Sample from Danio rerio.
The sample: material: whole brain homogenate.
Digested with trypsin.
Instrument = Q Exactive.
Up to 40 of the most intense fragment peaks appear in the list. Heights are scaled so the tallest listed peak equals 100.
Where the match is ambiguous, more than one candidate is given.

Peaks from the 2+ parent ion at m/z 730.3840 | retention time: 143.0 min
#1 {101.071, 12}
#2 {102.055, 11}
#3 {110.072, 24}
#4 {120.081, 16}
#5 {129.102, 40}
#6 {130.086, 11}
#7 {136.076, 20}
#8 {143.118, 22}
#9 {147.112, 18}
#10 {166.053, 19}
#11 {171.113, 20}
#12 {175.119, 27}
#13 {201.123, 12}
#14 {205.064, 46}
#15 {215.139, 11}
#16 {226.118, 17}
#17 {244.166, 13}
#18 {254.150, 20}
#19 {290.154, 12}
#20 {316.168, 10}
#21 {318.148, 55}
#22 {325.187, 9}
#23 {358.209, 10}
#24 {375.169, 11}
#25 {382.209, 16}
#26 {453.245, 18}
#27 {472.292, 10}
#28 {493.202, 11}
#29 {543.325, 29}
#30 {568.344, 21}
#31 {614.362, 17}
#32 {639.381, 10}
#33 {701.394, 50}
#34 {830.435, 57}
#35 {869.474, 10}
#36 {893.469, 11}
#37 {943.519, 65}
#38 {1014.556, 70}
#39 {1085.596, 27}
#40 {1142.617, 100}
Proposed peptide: M[Oxidation]GIGAALESAPTVAR (firm)
Molecular formula: C61H106N18O21S
Error: +2.3 ppm
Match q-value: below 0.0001
Organism: Danio rerio
Observed mass: 1458.753 Da
Order not shown by the fragments: M1-G2, P11-A14
Matched peaks:
* 102.055 = Imm-E
* 143.118 = internal GI-CO
* 171.113 = internal GI
* 175.119 = y1
* 201.123 = internal TV
* 205.064 = b2
* 254.150 = b3-CH4SO
* 290.154 = a3
* 318.148 = b3
* 375.169 = b4
* 382.209 = b5-CH4SO
* 453.245 = b6-CH4SO
* 543.325 = y5
* 614.362 = y6
* 701.394 = y7
* 830.435 = y8
* 943.519 = y9
* 1014.556 = y10
* 1085.596 = y11
* 1142.617 = y12